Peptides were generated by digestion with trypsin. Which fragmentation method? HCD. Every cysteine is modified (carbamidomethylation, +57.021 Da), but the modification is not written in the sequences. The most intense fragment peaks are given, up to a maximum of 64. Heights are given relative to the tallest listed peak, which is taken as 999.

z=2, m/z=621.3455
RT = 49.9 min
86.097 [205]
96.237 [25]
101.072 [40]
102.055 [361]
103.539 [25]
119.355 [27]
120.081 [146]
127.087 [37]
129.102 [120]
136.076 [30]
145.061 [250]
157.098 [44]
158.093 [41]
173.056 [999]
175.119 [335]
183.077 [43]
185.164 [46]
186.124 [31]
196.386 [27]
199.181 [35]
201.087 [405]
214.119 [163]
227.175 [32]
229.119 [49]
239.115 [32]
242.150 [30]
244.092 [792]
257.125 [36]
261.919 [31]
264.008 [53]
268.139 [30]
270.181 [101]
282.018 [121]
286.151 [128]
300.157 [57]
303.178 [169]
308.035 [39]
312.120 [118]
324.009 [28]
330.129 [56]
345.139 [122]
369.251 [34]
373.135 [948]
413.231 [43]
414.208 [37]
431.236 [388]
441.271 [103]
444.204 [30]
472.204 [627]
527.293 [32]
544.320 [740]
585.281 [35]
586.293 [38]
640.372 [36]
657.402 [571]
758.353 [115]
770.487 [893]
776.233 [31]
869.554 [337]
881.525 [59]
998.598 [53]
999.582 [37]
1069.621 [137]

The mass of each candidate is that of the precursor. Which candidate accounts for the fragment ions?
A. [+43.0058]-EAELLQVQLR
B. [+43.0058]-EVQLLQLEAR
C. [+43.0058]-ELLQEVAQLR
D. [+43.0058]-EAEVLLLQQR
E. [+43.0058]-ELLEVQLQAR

D = [+43.0058]-EAEVLLLQQR. Count the b and y ions that match: 7 for A, 3 for B, 3 for C, 12 for D and 3 for E.

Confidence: 0.99
Identified fragments: 175.12 is y1, 303.18 is y2, 431.24 is y3, 544.32 is y4, 657.40 is y5, 770.49 is y6, 869.55 is y7, 998.60 is y8, 173.06 is b1, 244.09 is b2, 373.14 is b3, 472.20 is b4, 158.09 is y1-NH3, 286.15 is y2-NH3, 414.21 is y3-NH3, 527.29 is y4-NH3, 640.37 is y5-NH3, 145.06 is a1, 345.14 is a3, 183.08 is AE-H2O internal, 199.18 is LL-CO internal, 201.09 is AE internal, 227.18 is LL internal, 229.12 is EV internal, 242.15 is LQ internal, 257.13 is QQ internal, 300.16 is AEV internal, 86.10 is imm(L/I), 101.07 is imm(Q), 102.06 is imm(E)